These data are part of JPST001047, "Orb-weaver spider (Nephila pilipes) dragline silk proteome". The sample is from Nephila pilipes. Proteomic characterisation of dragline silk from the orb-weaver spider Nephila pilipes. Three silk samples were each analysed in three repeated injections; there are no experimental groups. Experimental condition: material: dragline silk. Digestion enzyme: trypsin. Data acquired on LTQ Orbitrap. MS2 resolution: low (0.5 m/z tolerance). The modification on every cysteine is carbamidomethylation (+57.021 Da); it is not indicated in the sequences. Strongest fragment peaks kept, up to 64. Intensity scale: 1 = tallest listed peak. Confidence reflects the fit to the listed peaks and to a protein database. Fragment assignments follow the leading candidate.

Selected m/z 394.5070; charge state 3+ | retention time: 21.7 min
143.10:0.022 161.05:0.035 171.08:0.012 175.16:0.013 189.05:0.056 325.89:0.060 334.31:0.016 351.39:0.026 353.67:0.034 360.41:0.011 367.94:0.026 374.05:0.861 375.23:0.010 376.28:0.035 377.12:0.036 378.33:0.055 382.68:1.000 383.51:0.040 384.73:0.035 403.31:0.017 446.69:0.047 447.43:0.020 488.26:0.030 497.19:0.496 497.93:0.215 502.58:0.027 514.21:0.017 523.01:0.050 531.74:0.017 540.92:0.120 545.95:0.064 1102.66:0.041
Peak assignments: 161.05 is a2; 189.05 is b2; 377.12 is b4; 446.69 is y8++; 488.26 is y9-H2O++; 497.19 is y9++; 540.92 is y10++
Interpretation: TSTSSHDDGFK
Probability correct: 99%
Next best: none
Modified residues: none; Elemental formula: C48H72N14O21; Error: -0.4 ppm; Cleavages seen: 4 of 10; Measured neutral mass: 1180.499 Da; Residues the ladder does not order: S5-K11